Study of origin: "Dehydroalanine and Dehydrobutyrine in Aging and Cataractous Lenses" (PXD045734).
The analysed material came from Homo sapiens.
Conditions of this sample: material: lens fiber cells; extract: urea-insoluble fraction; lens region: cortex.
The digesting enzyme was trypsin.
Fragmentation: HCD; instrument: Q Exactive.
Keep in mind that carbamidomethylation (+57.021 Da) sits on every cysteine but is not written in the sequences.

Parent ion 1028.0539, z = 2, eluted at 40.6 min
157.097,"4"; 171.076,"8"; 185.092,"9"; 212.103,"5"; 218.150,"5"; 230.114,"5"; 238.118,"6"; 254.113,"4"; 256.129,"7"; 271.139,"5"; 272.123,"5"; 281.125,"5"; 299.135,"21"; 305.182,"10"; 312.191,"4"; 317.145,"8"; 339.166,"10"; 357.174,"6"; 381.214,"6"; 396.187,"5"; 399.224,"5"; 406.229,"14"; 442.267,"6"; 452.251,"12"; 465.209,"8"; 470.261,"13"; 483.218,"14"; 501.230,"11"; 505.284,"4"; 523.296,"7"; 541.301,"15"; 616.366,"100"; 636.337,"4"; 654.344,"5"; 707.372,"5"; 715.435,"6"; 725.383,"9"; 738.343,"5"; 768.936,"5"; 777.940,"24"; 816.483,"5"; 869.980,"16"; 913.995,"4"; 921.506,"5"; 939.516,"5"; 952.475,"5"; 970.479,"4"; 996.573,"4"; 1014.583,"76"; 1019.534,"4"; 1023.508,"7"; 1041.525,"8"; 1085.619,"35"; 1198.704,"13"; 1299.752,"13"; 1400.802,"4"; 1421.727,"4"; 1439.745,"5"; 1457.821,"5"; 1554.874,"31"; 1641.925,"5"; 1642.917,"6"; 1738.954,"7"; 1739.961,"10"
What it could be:
* AGTSPSPGTTLAPTTVPITSAK (0.99)
Modifications: none; Calculated monoisotopic mass: 2054.0895 Da; Bonds covered: 15 of 21; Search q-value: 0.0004; Taxon: Homo sapiens; Precursor neutral mass: 2054.093 Da; Termini: one end was not made by the enzyme; Residues whose order the peaks leave open: A1-T3, P5-S6, P13-T14, P17-I18, A21-K22
Matched peaks:
218.150: y2 +AK
305.182: y3 +S
406.229: y4 +T
616.366: y6 +PI
715.435: y7 +V
816.483: y8 +T
1014.583: y10 +PT
1085.619: y11 +A
1198.704: y12 +L
1299.752: y13 +T
1400.802: y14 +T
1457.821: y15 +G
1554.874: y16 +P
777.940: y16^2
1738.954: y18 +PS
869.980: y18^2
230.114: b3 +AGT
317.145: b4 +S
501.230: b6 +PS
970.479: b11
1041.525: b12 +A
1439.745: b16
996.573: y10-18
768.936: y16-18^2
212.103: b3-18
299.135: b4-18
396.187: b5-18
483.218: b6-18
738.343: b9-18
952.475: b11-18
1023.508: b12-18
1421.727: b16-18
1019.534: precursor-17^2
157.097: int SP-28
185.092: int SP
238.118: int PGT-18
254.113: int SPS-18
256.129: int PGT
272.123: int SPS
312.191: int PIT
339.166: int PSPG
357.174: int PGTT
399.224: int PTTV
470.261: int PGTTL
541.301: int PGTTLA
1739.961: y18 M+1